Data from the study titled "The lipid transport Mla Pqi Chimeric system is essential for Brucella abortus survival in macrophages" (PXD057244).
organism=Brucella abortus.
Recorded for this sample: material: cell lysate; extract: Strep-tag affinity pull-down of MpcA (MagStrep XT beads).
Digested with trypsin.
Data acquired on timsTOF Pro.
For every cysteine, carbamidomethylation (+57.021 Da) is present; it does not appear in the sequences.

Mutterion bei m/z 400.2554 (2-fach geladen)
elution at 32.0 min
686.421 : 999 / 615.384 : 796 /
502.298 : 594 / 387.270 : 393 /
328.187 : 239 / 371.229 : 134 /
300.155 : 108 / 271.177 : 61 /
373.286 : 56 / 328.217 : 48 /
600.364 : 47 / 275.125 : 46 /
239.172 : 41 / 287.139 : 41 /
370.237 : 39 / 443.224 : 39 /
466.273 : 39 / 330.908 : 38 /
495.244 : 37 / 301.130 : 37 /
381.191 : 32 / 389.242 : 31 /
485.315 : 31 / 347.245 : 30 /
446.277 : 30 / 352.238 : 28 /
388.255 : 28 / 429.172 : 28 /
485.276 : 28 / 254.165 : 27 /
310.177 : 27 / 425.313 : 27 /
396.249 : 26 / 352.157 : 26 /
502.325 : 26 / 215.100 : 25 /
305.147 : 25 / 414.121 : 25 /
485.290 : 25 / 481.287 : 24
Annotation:
387.270  y3 +VIR
502.298  y4 +D
615.384  y5 +I
686.421  y6 +A
271.177  y2-NH3
485.276  y4-NH3
300.155  int AID
328.187  int IDV
Hits: {"IAIDVIR": "fairly high"}
Chemical formula: C36H66N10O10 | Error: -0.1 ppm | Intensity explained: 73% | Bonds covered: 4 of 6 | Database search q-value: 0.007 | Protein match: Hypothetical polysaccharide accessory transport protein (BruAb2_0100, Q579Y3) | Residues: 124-130 | Protein's organism: Brucella abortus